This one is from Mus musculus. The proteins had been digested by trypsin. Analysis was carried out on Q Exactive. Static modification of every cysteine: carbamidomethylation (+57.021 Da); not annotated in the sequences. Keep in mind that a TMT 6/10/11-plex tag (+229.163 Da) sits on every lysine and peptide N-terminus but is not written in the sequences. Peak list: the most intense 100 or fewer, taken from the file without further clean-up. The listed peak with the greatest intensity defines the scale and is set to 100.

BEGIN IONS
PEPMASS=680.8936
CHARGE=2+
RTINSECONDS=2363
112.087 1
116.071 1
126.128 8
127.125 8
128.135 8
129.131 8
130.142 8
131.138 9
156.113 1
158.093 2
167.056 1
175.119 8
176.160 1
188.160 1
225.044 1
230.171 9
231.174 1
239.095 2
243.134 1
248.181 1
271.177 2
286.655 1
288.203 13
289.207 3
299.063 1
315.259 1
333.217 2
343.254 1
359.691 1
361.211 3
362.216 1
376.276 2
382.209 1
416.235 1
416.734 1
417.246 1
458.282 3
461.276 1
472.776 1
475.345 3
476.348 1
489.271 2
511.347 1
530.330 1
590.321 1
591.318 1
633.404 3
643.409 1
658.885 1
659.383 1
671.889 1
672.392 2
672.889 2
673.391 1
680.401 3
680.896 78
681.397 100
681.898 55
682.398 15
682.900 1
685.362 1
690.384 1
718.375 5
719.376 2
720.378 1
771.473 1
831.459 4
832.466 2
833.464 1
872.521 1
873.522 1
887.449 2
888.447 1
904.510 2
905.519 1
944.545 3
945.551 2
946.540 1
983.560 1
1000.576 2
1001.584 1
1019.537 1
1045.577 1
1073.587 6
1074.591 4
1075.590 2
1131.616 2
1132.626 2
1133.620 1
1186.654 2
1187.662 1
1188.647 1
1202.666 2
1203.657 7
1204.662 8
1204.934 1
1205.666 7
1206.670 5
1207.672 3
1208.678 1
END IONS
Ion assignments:
175.119: y1 +R
288.203: y2 +L
417.246: y3 +E
530.330: y4 +L
643.409: y5 +L
771.473: y6 +Q
872.521: y7 +T
1000.576: y8 +Q
361.211: b1 +M
489.271: b2 +Q
590.321: b3 +T
718.375: b4 +Q
831.459: b5 +L
944.545: b6 +L
1073.587: b7 +E
158.093: y1-NH3
271.177: y2-NH3
983.560: y8-NH3
333.217: a1
461.276: a2
690.384: a4
671.889: parent-H2O²⁺
680.896: parent²⁺
243.134: internal-LE
112.087: R-NH3 immonium
230.171: tag ion
126.128: tag reporter
127.125: tag reporter
128.135: tag reporter
129.131: tag reporter
130.142: tag reporter
131.138: tag reporter
231.174: tag ion isotope
289.207: y2 isotope
362.216: b1 isotope
681.397: parent²⁺ isotope
681.898: parent²⁺ 2nd isotope
682.398: parent²⁺ 3rd isotope
719.376: b4 isotope
720.378: b4 2nd isotope
832.466: b5 isotope
833.464: b5 2nd isotope
873.522: y7 isotope
945.551: b6 isotope
1001.584: y8 isotope
1074.591: b7 isotope
1075.590: b7 2nd isotope
Rank 1: MQTQLLELR
Conf.: high, 99%
Could also be: -
Monoisotopic mass: 1359.7747 Da | Mass error: -1.5 ppm | Bonds covered: 8 of 8 | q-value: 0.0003 | Protein match: GRIP1-associated protein 1 (Gripap1, Q8VD04) | Residues: 13-21 | Measured neutral mass: 1359.773 Da | Order taken from the database: none